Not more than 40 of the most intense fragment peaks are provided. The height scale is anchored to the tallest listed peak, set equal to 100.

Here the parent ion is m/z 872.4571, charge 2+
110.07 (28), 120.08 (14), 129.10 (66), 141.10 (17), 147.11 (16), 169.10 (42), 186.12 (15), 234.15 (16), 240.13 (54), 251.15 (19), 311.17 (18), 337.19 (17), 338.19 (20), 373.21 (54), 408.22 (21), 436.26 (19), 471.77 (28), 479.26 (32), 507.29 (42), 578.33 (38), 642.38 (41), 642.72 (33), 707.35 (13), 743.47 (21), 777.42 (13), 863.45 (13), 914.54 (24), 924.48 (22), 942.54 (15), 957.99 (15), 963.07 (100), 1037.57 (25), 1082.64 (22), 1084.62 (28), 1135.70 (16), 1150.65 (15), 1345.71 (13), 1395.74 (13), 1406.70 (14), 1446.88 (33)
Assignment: YGKNMLLFYQLPEK [probable]
Modifications: none; Chemical formula: C83H126N18O21S; Calculated monoisotopic mass: 1742.9066 Da; Precursor error: -4.0 ppm; Cleavages seen: 7 of 13; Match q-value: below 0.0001; Protein match: Methyltransferase (Amuc_0475, B2UNU3); Protein positions: 178-191
Matched peaks:
129.10 y1-H2O
373.21 y3
1037.57 y8
924.48 y7
147.11 y1
1150.65 y9
120.08 Imm-F
863.45 p-H2O²⁺
1395.74 y11
777.42 y6
707.35 b6
Another precursor seems to contribute: APAAPAVPPVAAAPAAPAAPPAAAAPTIPLRPAGLGGGIK (4+, m/z 872.50): b2 169.10, b3 240.13, b4 311.17, b5 408.22, b6 479.26, b7 578.33, b11 942.54, b13 1084.62, y12 1135.70, y15 1446.88

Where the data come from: Source organism: Akkermansia muciniphila ATCC BAA-835. Sample conditions: strain: MucT (ATCC BAA-835); material: cells; medium: basal medium; treatment: vehicle control; time: 21 h. The protease here was trypsin. MS/MS on Orbitrap Exploris 480, fragmentation by HCD.